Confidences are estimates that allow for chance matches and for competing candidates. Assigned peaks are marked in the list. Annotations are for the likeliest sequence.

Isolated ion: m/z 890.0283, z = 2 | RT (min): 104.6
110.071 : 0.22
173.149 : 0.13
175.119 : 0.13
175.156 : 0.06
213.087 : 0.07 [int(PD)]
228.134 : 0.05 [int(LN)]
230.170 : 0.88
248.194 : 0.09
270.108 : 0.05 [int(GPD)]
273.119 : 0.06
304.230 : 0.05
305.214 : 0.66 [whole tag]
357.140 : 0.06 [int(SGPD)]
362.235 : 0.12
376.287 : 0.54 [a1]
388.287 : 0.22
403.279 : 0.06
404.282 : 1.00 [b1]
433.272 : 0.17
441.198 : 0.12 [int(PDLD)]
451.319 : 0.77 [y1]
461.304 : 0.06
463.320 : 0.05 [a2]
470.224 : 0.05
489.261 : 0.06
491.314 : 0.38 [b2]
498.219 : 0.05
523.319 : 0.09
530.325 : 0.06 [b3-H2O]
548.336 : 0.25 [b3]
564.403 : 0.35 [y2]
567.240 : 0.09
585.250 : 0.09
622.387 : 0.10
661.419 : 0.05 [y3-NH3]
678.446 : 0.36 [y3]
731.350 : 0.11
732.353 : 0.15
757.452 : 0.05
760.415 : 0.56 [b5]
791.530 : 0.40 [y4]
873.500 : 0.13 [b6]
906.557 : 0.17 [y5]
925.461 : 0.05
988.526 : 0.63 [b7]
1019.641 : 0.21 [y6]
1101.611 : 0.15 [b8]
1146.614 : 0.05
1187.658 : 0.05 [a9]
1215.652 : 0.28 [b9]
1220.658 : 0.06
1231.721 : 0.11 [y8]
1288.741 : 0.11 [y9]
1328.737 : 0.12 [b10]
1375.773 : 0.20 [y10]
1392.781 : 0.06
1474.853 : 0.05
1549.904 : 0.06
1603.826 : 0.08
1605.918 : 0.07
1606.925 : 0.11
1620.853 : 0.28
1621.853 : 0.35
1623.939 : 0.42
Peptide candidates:
1. (+304.21)-VSGPDLDLNLK(+304.21)	high, 99%
Modifications: a TMTpro tag on the N-terminus and a TMTpro tag on K11; Calculated mass: 1778.0435 Da; Precursor mass error: -0.8 ppm; Backbone bonds with an ion: 9 of 10; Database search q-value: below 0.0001; Species: Homo sapiens

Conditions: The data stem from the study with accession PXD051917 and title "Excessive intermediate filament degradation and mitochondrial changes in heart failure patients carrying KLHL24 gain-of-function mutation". The sample was taken from Homo sapiens. For digestion, trypsin was used. Peptides were fragmented with HCD and the spectra were recorded on Orbitrap Exploris 480.